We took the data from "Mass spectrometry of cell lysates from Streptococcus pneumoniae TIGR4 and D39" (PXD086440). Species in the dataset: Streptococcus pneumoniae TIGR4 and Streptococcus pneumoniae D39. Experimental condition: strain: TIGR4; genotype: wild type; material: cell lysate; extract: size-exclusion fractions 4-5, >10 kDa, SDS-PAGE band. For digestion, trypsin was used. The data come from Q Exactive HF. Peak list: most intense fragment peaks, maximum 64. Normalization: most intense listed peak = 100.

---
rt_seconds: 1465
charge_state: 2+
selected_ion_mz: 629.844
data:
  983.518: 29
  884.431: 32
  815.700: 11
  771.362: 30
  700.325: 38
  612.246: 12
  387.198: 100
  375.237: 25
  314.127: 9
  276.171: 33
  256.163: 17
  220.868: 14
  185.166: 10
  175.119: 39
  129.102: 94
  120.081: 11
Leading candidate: FKVIAPTDPDR, very high
Modifications: none
Elemental formula: C57H91N15O17
Calculated monoisotopic mass: 1257.6717 Da
Explained intensity: 60%
Bonds covered: 6 of 10
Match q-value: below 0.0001
From protein: DNA-directed RNA polymerase subunit beta (rpoB, Q97NQ7)
Residues: 353-363
Protein's organism: Streptococcus pneumoniae
Neutral mass: 1257.673 Da
Stretches of unproven order: F1-K2, P6-D8, P9-D10
Peak labels: F immonium = 120.081, y1 = 175.119, b2 = 276.171, b3 = 375.237, y3 = 387.198, y6 = 700.325, y7 = 771.362, y9 = 983.518